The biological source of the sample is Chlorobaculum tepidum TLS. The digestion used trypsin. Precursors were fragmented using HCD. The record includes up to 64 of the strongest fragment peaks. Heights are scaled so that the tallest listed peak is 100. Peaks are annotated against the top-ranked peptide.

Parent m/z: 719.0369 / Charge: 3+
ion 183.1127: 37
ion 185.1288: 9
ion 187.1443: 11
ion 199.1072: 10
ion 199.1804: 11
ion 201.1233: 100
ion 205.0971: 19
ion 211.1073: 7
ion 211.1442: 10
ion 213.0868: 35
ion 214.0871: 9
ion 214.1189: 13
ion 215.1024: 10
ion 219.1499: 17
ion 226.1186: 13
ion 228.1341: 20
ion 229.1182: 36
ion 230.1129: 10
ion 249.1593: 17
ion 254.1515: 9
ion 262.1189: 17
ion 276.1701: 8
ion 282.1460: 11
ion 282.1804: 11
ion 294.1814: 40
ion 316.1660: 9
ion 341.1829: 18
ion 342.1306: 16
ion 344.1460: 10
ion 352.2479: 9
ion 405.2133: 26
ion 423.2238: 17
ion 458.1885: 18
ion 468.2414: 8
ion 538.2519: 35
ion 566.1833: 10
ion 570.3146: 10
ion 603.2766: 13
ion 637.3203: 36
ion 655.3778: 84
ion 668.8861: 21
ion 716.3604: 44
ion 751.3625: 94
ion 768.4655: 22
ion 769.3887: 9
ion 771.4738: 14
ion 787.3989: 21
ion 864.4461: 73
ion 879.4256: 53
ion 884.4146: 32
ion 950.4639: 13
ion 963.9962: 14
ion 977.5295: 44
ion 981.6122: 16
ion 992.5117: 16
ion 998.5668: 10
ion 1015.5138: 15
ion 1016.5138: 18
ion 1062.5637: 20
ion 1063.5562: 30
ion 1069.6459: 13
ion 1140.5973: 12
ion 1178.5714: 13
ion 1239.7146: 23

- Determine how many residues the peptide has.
  The peptide has 18 residues.

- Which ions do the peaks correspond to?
  a2 201.12, b2-H2O 211.11, int PD 213.09, int NV 214.12, int VD 215.10, int LN 228.13, b2 229.12, y2-H2O 276.17, b3-H2O 282.15, y2 294.18, int PDK 341.18, int VDE 344.15, y3-H2O 405.21, y3 423.22, int NVDE 458.19, y4 538.25, int PDKFD 603.28, y5 637.32, int PDKFDL 716.36, y6 751.36, b7-H2O 769.39, b7 787.40, y7 864.45, b8-H2O 884.41, y16++ 964.00, y8 977.53, b9 1015.51, b9 iso1 1016.51, y9 1140.60, b10 1178.57

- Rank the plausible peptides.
  - EVAPDKFDLYLLNVDEFK: 99%

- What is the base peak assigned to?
  The ion a2 gives the peak at m/z 201.1233; it corresponds to the first 2 residues (EV), charge 1+, minus CO.